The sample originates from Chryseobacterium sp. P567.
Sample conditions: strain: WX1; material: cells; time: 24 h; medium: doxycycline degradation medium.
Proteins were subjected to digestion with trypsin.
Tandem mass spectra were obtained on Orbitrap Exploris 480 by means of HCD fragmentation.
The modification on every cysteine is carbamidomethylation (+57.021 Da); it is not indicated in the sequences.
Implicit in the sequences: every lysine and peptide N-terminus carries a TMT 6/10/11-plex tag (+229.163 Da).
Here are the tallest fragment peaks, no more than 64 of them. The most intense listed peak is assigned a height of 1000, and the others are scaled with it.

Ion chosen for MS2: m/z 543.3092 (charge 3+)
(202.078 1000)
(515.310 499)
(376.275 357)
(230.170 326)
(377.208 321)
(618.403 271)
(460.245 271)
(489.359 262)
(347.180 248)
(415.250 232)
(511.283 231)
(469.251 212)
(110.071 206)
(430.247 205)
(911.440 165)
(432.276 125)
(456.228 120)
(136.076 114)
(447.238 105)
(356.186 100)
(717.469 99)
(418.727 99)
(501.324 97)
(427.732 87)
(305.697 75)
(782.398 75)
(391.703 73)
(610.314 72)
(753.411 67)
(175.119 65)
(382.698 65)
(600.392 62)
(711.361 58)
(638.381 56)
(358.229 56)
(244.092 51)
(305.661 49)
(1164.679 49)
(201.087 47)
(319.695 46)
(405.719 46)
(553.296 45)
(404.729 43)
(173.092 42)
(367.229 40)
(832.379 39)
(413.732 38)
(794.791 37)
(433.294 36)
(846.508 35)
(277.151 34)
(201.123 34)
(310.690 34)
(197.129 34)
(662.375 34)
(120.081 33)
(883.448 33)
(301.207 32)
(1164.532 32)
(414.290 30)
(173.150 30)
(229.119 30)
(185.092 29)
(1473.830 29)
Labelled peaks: 376.28 (y1 +K); 489.36 (y2 +I); 618.40 (y3 +E); 717.47 (y4 +V); 846.51 (y5 +E); 367.23 (b1 +H); 553.30 (b3 +GE); 277.15 (b3++); 610.31 (b4 +G); 305.66 (b4++); 711.36 (b5 +T); 356.19 (b5++); 782.40 (b6 +A); 391.70 (b6++); 911.44 (b7 +E); 456.23 (b7++); 600.39 (y3-H2O); 415.25 (y5-NH3++); 347.18 (b5-H2O++); 382.70 (b6-H2O++); 883.45 (a7); 244.09 (internal-GEG); 110.07 (imm. H); 230.17 (intact tag)
Top candidate: HGEGTAEVEIK, very strong
PTMs: only the fixed ones; Formula: C65[13C]8H120N16[15N]2O23; Theoretical neutral mass: 1626.8983 Da; Matched intensity: 41%; Source protein: Peptidase T (pepT, A0A411DRV4); Location: 318-328; Order not fixed by the main ion series: G2-E3